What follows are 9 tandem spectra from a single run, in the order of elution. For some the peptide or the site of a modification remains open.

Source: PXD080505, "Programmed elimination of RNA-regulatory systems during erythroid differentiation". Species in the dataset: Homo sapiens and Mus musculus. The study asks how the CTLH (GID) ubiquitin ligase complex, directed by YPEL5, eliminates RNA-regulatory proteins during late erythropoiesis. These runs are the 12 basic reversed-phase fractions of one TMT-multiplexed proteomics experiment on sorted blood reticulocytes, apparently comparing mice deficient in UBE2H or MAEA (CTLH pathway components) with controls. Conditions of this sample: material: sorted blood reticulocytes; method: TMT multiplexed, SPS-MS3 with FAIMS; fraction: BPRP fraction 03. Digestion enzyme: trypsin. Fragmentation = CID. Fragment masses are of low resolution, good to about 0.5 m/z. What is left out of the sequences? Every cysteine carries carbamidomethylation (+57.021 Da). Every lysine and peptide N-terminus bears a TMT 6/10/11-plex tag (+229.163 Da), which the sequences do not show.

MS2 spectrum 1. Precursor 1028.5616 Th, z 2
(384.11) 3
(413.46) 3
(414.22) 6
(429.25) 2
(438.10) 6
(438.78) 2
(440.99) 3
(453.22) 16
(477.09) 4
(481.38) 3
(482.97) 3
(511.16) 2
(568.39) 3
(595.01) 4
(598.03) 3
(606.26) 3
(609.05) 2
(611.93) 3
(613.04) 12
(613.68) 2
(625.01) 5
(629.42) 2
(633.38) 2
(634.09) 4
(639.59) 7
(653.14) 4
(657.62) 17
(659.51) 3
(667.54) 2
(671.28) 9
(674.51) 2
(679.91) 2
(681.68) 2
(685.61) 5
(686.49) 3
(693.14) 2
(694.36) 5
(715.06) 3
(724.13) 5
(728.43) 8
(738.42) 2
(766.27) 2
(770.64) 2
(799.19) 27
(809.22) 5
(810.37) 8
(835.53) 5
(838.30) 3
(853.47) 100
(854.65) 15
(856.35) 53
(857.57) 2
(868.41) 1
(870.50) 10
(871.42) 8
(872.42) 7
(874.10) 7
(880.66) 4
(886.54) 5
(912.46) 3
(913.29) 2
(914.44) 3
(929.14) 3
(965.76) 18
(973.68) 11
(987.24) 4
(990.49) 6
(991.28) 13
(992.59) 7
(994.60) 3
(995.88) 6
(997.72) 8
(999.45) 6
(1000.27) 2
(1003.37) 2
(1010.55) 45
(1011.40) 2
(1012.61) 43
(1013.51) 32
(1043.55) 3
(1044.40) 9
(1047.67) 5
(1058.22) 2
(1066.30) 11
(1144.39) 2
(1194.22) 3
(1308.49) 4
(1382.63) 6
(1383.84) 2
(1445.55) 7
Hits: unassigned

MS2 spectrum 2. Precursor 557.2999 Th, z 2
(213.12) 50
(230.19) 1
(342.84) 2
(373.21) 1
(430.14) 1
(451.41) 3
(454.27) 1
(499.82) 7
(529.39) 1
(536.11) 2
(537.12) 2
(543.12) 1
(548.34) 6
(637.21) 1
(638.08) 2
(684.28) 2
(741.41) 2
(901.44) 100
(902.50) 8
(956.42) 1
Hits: {"IAAAGAGCPP": 0.90}
Modifications: only the fixed ones; Chemical formula: C45[13C]4H81N12[15N]O14S; Precursor error: +0.1 ppm; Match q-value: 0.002; From protein: Monoglyceride lipase (Mgll, O35678); Location: 294-303
Identified fragments:
  213.12 y2 +PP
  373.21 y3 +C
  430.14 y4 +G
  684.28 b6
  741.41 b7 +G
  901.44 b8 +C
  548.34 precursor-H2O^2+
  902.50 b8 13C

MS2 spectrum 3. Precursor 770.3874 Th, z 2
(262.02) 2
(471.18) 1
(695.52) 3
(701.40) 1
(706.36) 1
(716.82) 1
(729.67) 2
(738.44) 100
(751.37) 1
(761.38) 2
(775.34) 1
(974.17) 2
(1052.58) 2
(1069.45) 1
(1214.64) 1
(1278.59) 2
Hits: {"QLTEM[+15.9949]GFPESR": 0.90}
Modifications: oxidation on M5; Chemical formula: C63[13C]4H107N16[15N]O22S; Precursor error: +0.0 ppm; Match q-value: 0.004; From protein: Ubiquitin-associated domain-containing protein 1 (Ubac1, Q8VDI7); Location: 199-209
Identified fragments:
  701.40 b4
  1278.59 b9

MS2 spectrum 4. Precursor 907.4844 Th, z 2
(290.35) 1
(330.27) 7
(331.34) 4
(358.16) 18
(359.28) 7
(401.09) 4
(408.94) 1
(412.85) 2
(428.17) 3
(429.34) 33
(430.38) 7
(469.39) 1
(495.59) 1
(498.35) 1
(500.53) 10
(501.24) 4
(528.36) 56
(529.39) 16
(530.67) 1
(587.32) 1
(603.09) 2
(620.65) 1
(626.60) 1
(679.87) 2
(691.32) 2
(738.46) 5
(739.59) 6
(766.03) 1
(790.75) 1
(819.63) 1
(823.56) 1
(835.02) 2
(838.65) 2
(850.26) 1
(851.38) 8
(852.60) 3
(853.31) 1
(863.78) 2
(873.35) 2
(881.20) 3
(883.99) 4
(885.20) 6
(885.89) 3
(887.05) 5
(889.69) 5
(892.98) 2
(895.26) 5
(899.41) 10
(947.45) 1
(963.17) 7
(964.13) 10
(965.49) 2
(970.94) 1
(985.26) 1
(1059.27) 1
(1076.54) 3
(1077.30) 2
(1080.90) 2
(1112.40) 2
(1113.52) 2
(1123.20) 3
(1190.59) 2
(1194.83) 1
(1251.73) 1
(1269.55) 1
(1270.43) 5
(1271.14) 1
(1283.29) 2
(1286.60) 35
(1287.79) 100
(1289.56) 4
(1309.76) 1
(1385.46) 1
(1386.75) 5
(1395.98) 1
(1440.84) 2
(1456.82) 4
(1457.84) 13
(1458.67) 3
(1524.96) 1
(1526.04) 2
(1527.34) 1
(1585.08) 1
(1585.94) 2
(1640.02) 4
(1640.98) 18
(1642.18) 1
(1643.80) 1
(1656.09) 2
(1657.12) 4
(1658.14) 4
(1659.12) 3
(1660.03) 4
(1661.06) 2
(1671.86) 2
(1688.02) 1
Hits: {"QAVPLIGSQANSEDR": 0.99}
Modifications: only the fixed ones; Chemical formula: C73[13C]4H129N22[15N]O27; Precursor error: +0.5 ppm; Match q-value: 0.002; From protein: Cyclin-dependent kinase inhibitor 1B (Cdkn1b, P46414); Location: 114-128
Identified fragments:
  1076.54 y10
  1286.60 y12 +PL
  1456.82 y14 +AV
  358.16 b1 +Q
  429.34 b2 +A
  528.36 b3 +V
  738.46 b5 +PL
  851.38 b6 +I
  1640.02 b14
  330.27 a1
  500.53 a3
  899.41 precursor-NH3^2+
  430.38 b2 13C
  529.39 b3 13C

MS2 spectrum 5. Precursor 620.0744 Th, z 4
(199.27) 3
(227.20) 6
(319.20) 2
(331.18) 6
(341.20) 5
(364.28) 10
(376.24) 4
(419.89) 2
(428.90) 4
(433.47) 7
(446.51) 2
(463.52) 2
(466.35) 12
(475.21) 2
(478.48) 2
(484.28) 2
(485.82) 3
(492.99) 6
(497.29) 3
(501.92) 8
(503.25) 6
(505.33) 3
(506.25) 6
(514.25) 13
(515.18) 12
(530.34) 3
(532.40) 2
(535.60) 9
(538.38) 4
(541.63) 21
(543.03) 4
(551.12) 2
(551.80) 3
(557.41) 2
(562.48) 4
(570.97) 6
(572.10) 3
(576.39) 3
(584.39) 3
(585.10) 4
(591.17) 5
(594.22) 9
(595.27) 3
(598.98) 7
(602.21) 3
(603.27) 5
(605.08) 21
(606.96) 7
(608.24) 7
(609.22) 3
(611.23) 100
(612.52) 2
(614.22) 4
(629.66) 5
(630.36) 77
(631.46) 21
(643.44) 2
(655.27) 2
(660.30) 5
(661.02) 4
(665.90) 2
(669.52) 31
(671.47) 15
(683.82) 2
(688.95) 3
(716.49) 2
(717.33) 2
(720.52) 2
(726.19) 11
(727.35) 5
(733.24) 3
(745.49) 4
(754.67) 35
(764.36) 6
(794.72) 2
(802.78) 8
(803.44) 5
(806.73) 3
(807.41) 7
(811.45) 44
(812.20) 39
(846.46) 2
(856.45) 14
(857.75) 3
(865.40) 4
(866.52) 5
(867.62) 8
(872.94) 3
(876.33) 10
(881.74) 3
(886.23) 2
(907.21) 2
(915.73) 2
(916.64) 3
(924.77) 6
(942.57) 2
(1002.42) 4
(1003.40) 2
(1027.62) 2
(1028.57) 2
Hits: {"TPSDPENGLVHVHTGIQFGSR": 0.99}
Modifications: only the fixed ones; Chemical formula: C105[13C]4H170N31[15N]O34; Precursor error: +0.9 ppm; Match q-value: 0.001; From protein: Complement component receptor 1-like protein (Cr1l, Q64735); Location: 148-168
Identified fragments:
  319.20 y3 +GSR
  466.35 y4 +F
  594.22 y5 +Q
  764.36 y7 +GI
  865.40 y8 +T
  669.52 y12^2+
  726.19 y13^2+ +L
  754.67 y14^2+ +G
  811.45 y15^2+ +N
  541.63 y15^3+
  876.33 y16^2+ +E
  331.18 b1 +T
  630.36 b4 +PSD
  364.28 b5^2+ +P
  856.45 b6 +E
  1027.62 b8 +NG
  514.25 b8^2+
  671.47 b17^3+
  595.27 y5 13C
  631.46 b4 13C
  1028.57 b8 13C

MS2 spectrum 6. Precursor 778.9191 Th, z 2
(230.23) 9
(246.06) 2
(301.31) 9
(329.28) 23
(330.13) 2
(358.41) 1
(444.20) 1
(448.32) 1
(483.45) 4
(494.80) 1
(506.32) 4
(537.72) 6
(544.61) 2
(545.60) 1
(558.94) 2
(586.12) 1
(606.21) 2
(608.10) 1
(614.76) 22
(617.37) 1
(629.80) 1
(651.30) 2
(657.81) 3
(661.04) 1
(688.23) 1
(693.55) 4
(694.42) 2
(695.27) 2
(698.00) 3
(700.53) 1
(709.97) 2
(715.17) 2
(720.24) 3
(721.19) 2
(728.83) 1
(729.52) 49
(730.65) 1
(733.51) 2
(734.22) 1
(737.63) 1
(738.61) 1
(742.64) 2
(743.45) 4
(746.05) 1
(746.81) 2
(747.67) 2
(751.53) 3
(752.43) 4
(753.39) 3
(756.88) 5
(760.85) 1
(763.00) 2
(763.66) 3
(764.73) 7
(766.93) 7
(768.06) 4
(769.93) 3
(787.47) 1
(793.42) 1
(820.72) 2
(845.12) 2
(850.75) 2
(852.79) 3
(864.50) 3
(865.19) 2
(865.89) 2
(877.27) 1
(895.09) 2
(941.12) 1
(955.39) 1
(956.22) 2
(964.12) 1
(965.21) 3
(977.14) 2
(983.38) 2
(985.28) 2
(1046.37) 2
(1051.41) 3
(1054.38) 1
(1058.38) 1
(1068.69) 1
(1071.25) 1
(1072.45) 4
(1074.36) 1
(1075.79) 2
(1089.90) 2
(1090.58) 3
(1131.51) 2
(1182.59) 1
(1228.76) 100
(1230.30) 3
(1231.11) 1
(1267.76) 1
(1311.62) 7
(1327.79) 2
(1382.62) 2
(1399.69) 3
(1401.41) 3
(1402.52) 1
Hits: {"VPGPLTQEMEAR": 0.99}
Modifications: only the fixed ones; Chemical formula: C64[13C]4H114N17[15N]O21S; Precursor error: +0.3 ppm; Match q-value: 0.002; From protein: tRNA endonuclease ANKZF1 (Ankzf1, Q80UU1); Location: 624-635
Identified fragments:
  246.06 y2 +AR
  506.32 y4 +ME
  864.50 y7 +TQE
  1131.51 y10 +GPL
  1228.76 y11 +P
  614.76 y11^2+
  329.28 b1 +V
  483.45 b3 +PG
  693.55 b5 +PL
  1311.62 b10
  301.31 a1
  694.42 b5 13C

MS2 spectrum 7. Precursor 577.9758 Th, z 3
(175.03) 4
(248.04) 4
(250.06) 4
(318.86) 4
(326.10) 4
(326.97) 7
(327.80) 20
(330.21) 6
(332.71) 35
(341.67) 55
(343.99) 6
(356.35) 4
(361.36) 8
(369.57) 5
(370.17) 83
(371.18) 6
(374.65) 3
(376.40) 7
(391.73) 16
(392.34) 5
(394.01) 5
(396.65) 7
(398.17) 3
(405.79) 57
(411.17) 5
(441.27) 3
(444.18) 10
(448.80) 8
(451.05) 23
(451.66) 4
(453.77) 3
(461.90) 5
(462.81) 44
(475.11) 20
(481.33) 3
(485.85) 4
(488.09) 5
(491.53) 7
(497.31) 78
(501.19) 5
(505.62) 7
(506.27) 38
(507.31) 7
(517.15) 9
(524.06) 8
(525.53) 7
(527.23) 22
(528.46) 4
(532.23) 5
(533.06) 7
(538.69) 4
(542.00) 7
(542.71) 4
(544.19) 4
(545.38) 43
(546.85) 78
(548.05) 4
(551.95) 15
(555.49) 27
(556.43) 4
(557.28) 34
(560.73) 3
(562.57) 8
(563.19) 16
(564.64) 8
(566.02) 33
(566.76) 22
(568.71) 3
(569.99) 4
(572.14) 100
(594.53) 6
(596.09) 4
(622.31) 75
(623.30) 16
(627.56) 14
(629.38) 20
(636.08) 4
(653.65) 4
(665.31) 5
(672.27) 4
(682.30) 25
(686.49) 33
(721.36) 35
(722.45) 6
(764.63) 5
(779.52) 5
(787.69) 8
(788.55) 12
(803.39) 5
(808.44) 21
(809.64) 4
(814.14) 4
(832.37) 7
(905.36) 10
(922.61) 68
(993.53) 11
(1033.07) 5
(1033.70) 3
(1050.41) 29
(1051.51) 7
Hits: {"TLTHGANSVFNWR": 0.99}
Modifications: only the fixed ones; Chemical formula: C75[13C]4H119N22[15N]O21; Precursor error: +0.0 ppm; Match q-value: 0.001; From protein: Ubiquitin-associated and SH3 domain-containing protein A (Ubash3a, Q3V3E1); Location: 606-618
Identified fragments:
  175.03 y1 +R
  475.11 y3 +NW
  622.31 y4 +F
  721.36 y5 +V
  808.44 y6 +S
  922.61 y7 +N
  993.53 y8 +A
  497.31 y8^2+
  1050.41 y9 +G
  444.18 b2 +TL
  545.38 b3 +T
  682.30 b4 +H
  341.67 b4^2+
  370.17 b5^2+ +G
  405.79 b6^2+ +A
  462.81 b7^2+ +N
  506.27 b8^2+ +S
  629.38 b10^2+ +VF
  686.49 b11^2+ +N
  905.36 y7-NH3
  527.23 b3-H2O
  546.85 b9-H2O^2+
  572.14 precursor-H2O^3+
  623.30 y4 13C
  722.45 y5 13C
  1051.51 y9 13C

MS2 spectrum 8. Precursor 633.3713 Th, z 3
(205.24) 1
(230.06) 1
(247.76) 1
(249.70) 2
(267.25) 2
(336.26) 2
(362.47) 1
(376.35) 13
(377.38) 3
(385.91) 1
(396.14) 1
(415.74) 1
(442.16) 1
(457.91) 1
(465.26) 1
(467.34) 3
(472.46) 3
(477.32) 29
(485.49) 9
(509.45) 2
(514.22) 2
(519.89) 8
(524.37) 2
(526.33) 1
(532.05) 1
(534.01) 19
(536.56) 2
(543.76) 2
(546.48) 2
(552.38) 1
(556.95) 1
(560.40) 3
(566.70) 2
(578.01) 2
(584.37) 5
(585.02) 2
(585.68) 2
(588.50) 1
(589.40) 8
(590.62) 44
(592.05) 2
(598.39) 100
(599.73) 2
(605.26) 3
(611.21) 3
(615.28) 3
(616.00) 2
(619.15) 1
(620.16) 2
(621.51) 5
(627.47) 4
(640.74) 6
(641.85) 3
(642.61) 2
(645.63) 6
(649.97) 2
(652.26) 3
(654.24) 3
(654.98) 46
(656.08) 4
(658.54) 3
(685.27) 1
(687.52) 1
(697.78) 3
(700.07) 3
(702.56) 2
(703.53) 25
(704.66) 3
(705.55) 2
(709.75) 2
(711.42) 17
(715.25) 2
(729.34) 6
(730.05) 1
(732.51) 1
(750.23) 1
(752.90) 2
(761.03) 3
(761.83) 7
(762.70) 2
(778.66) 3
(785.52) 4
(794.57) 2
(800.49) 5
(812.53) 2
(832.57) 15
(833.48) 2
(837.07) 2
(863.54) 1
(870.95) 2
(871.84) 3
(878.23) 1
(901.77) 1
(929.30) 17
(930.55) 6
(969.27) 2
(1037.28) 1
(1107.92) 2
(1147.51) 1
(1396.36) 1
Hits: {"LESVAAEHEILTK": 0.99}
Modifications: only the fixed ones; Chemical formula: C79[13C]8H146N18[15N]2O26; Precursor error: -0.3 ppm; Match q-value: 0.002; From protein: Protein CIP2A (Cip2a, Q8BWY9); Location: 719-731
Identified fragments:
  376.35 y1 +K
  477.32 y2 +T
  590.62 y3 +L
  703.53 y4 +I
  832.57 y5 +E
  485.49 y6^2+ +H
  778.66 y12^2+
  472.46 b2 +LE
  658.54 b4 +SV
  729.34 b5 +A
  800.49 b6 +A
  534.01 b8^2+ +EH
  598.39 b9^2+ +E
  654.98 b10^2+ +I
  589.40 b9-H2O^2+
  711.42 b11^2+ or b5-H2O
  377.38 y1 13C
  704.66 y4 13C
  833.48 y5 13C

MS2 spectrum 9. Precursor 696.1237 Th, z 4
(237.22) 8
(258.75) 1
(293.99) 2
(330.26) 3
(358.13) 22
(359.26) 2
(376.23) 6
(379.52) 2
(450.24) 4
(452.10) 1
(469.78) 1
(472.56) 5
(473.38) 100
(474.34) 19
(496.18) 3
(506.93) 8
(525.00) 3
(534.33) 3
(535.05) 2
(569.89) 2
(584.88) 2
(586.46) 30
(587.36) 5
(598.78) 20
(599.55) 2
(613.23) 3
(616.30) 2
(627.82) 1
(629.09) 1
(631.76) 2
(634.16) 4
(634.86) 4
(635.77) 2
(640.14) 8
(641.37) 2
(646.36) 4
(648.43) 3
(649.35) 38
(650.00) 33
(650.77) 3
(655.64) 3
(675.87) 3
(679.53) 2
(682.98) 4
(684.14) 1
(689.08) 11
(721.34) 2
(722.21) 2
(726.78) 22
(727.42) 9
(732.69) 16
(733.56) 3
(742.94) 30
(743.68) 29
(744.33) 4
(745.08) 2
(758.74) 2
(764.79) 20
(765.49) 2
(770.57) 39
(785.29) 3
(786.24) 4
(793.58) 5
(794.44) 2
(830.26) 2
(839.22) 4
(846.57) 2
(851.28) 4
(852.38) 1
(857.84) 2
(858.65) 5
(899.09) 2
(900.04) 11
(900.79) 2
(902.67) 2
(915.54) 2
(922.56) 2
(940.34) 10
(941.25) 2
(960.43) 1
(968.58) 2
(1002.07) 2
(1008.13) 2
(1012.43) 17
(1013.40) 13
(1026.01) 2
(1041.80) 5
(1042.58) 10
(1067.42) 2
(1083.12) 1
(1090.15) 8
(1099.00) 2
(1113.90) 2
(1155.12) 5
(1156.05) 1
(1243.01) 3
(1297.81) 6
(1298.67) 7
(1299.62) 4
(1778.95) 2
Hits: {"QPPPDSSEETPPTTQNFIIPK": 0.99}
Modifications: only the fixed ones; Chemical formula: C119[13C]8H199N27[15N]2O40; Precursor error: +0.7 ppm; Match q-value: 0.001; From protein: Serine/threonine-protein phosphatase 2A activator (Ptpa, P58389); Location: 7-27
Identified fragments:
  376.23 y1 +K
  473.38 y2 +P
  237.22 y2^2+
  586.46 y3 +I
  846.57 y5 +FI
  742.94 y11^2+
  793.58 y12^2+ +T
  922.56 y14^2+ +EE
  358.13 b1 +Q
  598.78 b9^2+
  1297.81 b10 +T
  689.08 b11-H2O^2+
  330.26 a1
  649.35 b4 or b10^2+
  474.34 y2 13C
  587.36 y3 13C